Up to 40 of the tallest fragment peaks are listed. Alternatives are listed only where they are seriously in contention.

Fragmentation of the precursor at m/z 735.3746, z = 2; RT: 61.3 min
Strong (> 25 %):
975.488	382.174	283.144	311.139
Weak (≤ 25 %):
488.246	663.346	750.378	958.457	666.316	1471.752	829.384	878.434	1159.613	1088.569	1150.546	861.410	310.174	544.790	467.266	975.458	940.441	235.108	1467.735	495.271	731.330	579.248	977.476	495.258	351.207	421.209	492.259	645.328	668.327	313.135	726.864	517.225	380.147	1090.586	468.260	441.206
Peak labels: 310.174 y2 | 663.346 y5 | 750.378 y6 | 878.434 y7 | 975.488 y8 | 488.246 y8++ | 1088.569 y9 | 544.790 y9++ | 1159.613 y10 | 311.139 b2 | 382.174 b3 | 495.258 b4 | 421.209 y3-NH3 | 861.410 y7-NH3 | 958.457 y8-NH3 | 283.144 a2 | 467.266 a4 | 726.864 precursor-NH3++ | 235.108 internal YA | 441.206 internal QSPQ | 666.316 internal PQSPQQ
Suggested sequence: FYALPQSPQQYK
Confidence: very strong, 99%
Next best: none
Chemical formula: C70H100N16O19
Theoretical neutral mass: 1468.7351 Da
Precursor mass error: -0.3 ppm
Intensity explained: 83%
Backbone bonds with an ion: 7 of 11
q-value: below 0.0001
From protein: Aspartate--tRNA ligase, mitochondrial (msd1, O94242)
Location: 208-219
Taxon: Schizosaccharomyces pombe
Observed mass: 1468.735 Da

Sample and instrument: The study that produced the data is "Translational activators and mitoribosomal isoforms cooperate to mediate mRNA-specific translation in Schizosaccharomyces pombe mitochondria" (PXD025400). Organism of origin: Schizosaccharomyces pombe 927. Sample details: material: mitochondria; extract: anti-cMyc immunoprecipitate. Digestion of the proteins employed trypsin. Note that the instrument was timsTOF Pro.